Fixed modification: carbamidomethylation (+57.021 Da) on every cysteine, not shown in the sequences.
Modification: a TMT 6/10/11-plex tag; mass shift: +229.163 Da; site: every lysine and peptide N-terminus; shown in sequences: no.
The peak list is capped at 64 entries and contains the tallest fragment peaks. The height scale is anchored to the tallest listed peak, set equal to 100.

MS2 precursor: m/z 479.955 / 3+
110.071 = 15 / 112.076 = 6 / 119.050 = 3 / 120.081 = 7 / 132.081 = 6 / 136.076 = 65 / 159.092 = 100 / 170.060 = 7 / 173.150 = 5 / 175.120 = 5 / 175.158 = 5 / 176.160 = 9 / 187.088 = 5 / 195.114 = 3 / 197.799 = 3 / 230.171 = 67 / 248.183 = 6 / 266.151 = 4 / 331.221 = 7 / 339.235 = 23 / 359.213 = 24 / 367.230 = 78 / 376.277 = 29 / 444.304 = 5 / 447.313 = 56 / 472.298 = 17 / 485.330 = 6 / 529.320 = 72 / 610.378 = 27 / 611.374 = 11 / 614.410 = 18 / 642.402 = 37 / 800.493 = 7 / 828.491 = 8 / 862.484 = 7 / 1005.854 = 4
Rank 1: EIGLWYAK
Probability correct: 0.99
PTMs: only the fixed ones
Calculated mass: 1436.8433 Da
Matched intensity: 71%
Cleavages seen: 7 of 7
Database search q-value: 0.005
Protein match: ATP-dependent DNA/RNA helicase DHX36 (Dhx36, Q8VHK9)
Residues: 54-61
Protein's organism: Mus musculus
Measured neutral mass: 1436.843 Da
Marked peaks:
ion	m/z
imm(Y)	136.076
imm(W)	159.092
tag ion	230.171
a1	331.221
b1	359.213
y1	376.277
a2	444.304
y2	447.313
b2	472.298
b3	529.320
y3	610.378
a4	614.410
b4	642.402
a5	800.493
b5	828.491

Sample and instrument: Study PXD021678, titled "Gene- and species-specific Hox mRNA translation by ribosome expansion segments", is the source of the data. The analysed material came from Mus musculus. The sample: strain: C3H/10T1/2; material: cell lysate; extract: 4xS1m aptamer RNA pulldown, RNase A eluate. enzyme=trypsin. Instrument and fragmentation method: LTQ Orbitrap Elite, HCD.